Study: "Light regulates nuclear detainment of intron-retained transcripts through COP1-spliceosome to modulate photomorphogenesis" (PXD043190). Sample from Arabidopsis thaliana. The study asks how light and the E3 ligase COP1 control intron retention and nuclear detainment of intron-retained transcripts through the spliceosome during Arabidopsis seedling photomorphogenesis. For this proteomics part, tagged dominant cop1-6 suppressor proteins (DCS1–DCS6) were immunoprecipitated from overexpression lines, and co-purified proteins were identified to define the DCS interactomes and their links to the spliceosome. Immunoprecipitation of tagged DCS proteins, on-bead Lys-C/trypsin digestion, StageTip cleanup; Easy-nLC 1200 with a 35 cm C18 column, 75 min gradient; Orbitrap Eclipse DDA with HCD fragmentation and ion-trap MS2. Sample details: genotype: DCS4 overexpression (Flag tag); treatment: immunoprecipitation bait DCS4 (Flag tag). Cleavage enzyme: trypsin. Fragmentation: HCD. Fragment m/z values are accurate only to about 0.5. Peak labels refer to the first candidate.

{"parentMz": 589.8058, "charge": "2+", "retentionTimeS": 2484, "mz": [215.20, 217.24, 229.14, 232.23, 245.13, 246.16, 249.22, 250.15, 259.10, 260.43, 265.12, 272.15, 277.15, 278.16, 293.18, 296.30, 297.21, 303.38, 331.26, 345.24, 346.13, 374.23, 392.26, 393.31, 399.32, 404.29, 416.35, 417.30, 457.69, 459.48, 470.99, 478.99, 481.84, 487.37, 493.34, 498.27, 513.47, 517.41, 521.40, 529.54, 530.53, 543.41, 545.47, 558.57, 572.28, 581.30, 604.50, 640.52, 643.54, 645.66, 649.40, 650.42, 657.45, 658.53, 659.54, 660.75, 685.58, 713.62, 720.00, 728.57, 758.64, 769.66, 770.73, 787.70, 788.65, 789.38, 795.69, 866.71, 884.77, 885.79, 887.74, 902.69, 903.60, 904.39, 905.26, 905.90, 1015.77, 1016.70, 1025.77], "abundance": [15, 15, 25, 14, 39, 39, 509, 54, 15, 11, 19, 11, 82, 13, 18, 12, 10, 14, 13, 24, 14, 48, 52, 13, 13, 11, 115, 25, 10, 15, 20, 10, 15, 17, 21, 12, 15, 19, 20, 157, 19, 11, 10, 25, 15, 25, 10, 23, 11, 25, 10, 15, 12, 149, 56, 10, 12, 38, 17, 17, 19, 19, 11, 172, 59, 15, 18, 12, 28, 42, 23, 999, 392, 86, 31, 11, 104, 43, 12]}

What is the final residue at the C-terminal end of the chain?
R, that is, arginine.

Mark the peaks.
229.14 -> y2-NH3 | 246.16 -> y2 | 249.22 -> a2 | 277.15 -> b2 | 345.24 -> y3 | 374.23 -> b3-H2O | 392.26 -> b3 | 393.31 -> b3 M+1 | 416.35 -> y4 | 417.30 -> y4 M+1 | 493.34 -> a4 | 521.40 -> b4 | 529.54 -> y5 | 530.53 -> y5 M+1 | 640.52 -> y6-H2O | 658.53 -> y6 | 659.54 -> y6 M+1 | 787.70 -> y7 | 788.65 -> y7 M+1 | 884.77 -> y8-H2O | 902.69 -> y8 | 903.60 -> y8 M+1 | 1015.77 -> y9 | 1016.70 -> y9 M+1

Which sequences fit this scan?
1. YIDEEIAVAR - 99%

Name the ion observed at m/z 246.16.
The peak at m/z 246.16 is assigned to y2, which represents the last 2 residues (AR), charge 1+.